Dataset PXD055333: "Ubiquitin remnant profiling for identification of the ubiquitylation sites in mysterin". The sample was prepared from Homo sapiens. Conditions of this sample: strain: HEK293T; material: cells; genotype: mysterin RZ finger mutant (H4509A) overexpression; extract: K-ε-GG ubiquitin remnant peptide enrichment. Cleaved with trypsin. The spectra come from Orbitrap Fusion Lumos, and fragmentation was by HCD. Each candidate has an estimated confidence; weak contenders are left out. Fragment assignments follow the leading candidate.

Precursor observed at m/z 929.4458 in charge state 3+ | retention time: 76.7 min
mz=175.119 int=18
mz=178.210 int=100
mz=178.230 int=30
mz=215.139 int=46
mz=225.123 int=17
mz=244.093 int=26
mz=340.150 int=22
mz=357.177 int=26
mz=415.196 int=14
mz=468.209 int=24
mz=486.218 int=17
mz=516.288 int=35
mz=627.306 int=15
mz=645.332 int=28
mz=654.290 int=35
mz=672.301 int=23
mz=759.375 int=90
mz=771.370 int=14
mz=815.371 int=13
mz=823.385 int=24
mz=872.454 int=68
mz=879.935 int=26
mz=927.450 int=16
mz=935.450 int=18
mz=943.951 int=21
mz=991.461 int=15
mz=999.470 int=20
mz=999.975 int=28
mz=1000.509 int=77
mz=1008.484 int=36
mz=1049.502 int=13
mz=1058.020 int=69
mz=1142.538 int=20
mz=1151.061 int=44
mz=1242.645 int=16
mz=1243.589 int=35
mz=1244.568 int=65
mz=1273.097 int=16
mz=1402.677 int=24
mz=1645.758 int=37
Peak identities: 175.119 (y1) | 516.288 (y4) | 645.332 (y5) | 759.375 (y6) | 872.454 (y7) | 1000.509 (y8) | 1242.645 (y9) | 1402.677 (y10) | 1645.758 (y12) | 823.385 (y12^2+) | 879.935 (y13^2+) | 943.951 (y14^2+) | 1008.484 (y15^2+) | 1058.020 (y16^2+) | 1151.061 (y17^2+) | 486.218 (b4) | 672.301 (b5) | 771.370 (b6) | 935.450 (y14-NH3^2+) | 999.470 (y15-H2O^2+) | 999.975 (y15-NH3^2+) | 1049.502 (y16-NH3^2+) | 1142.538 (y17-NH3^2+) | 225.123 (b2-H2O) | 340.150 (b3-H2O) | 468.209 (b4-H2O) | 654.290 (b5-H2O) | 215.139 (a2) | 244.093 (internal-DQ) | 357.177 (internal-LDQ) | 415.196 (internal-WVE)
Best match: ELDQWVEQLNEC(+57.02)K(+114.04)QLNENQVR
ID confidence: high
Modifications: carbamidomethylation on C12 and a diglycine remnant of ubiquitin on K13
Molecular formula: C116H184N36O42S
Monoisotopic mass: 2785.3090 Da
Error: +2.4 ppm
Bond coverage: 14 of 20
Organism: Homo sapiens
Order not shown by the fragments: E1-Q4, N10-E11, N18-V20